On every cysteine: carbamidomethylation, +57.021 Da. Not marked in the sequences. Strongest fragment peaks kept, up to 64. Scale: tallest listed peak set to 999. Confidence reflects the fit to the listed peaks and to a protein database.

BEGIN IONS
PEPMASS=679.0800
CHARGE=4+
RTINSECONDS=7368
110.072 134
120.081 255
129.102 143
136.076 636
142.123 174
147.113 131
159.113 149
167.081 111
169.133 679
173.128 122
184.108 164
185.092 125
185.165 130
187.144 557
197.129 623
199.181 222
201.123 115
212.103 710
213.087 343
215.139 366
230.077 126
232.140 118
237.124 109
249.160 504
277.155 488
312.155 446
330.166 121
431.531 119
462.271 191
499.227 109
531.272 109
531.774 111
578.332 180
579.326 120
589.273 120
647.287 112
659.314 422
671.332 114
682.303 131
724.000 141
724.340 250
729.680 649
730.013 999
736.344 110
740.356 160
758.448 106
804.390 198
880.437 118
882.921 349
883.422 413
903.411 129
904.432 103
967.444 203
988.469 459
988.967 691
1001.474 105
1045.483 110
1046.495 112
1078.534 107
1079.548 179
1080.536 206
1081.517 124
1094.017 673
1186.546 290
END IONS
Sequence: LTDPVPNPNPHESKPWYYDSLSR at M+1, 60% / LTDPVPN[+0.9840]PNPHESKPWYYDSLSR, 20% / LTDPVPNPN[+0.9840]PHESKPWYYDSLSR, 10%
Protein match: 1-phosphatidylinositol 4,5-bisphosphate phosphodiesterase gamma-2 (PLCG2, P16885) | Position in protein: 631-653
Annotated peaks for the first candidate: 730.01 -> y18+++ iso1; 988.97 -> y16++ iso1; 1094.02 -> y18++; 729.68 -> y18+++; 136.08 -> imm Y; 197.13 -> b2-H2O; 187.14 -> a2; 988.47 -> y16++; 312.16 -> b3-H2O; 659.31 -> y16+++; 883.42 -> y14++ iso1; 215.14 -> b2; 882.92 -> y14++; 1186.55 -> y9; 462.27 -> y4; 740.36 -> y6; 110.07 -> imm H; 330.17 -> b3; 1045.48 -> y17++

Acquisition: The material is from Homo sapiens. The sample: material: formalin-fixed paraffin-embedded tumor tissue; clinical group: diffuse large B-cell lymphoma; mixed: patient tumor and super-SILAC cell line standard; extract: tryptic peptides, strong anion exchange fractionation. Proteins were digested with trypsin. Fragmentation by HCD.